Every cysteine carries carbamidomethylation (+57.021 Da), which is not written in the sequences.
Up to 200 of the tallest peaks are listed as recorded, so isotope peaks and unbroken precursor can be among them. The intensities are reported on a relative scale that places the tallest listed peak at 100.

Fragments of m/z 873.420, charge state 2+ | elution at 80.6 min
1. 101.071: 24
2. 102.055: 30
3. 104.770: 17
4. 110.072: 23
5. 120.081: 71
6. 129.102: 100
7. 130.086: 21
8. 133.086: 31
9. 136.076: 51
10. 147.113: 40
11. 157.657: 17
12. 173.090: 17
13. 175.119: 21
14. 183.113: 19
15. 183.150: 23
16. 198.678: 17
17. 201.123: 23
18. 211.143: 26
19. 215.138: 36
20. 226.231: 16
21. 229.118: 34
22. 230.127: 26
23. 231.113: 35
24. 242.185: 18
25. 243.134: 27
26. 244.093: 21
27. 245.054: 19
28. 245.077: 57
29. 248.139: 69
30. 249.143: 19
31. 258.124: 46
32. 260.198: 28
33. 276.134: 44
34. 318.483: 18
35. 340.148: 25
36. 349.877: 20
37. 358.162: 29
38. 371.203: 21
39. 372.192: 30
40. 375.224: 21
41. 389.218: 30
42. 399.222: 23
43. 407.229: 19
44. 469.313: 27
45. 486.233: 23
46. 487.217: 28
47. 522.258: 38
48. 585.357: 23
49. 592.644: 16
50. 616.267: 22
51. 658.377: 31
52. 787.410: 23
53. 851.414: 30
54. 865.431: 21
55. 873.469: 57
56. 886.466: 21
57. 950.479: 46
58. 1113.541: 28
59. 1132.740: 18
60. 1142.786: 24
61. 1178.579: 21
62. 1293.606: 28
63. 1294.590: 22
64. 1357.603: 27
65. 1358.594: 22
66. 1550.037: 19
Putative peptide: QFIDEYVETVDM(+15.99)LK - almost certain, 99%
Modified residues: oxidation on M12
Calculated monoisotopic mass: 1744.8230 Da
Intensity explained: 58%
Bond coverage: 9 of 13
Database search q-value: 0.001
Precursor neutral mass: 1744.825 Da
Marked peaks:
129.102: y1-18
120.081: imm F
248.139: a2
245.077: internal-DE
136.076: imm Y
950.479: y8
258.124: b2-18
276.134: b2
147.113: y1
522.258: y4
229.118: internal-ID
658.377: y6-64
851.414: y7
389.218: b3
102.055: imm E
372.192: b3-17
358.162: internal-IDE
1113.541: y9
260.198: y2
487.217: b4-17
1357.603: y11
340.148: internal-IDE-18
101.071: a1
486.233: b4-18
201.123: internal-TV
616.267: b5-17
130.086: y1-17
371.203: b3-18
249.143: a2 isotope
183.113: internal-TV-18
407.229: y3
242.185: y2-18

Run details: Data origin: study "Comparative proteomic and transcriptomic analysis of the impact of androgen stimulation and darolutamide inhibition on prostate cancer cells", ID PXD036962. Sample species: Homo sapiens. Conditions of this sample: strain: VCaP; material: prostate cancer cell line. The proteins were cleaved with trypsin. The measurements used Q Exactive Plus as the mass spectrometer and HCD for fragmentation.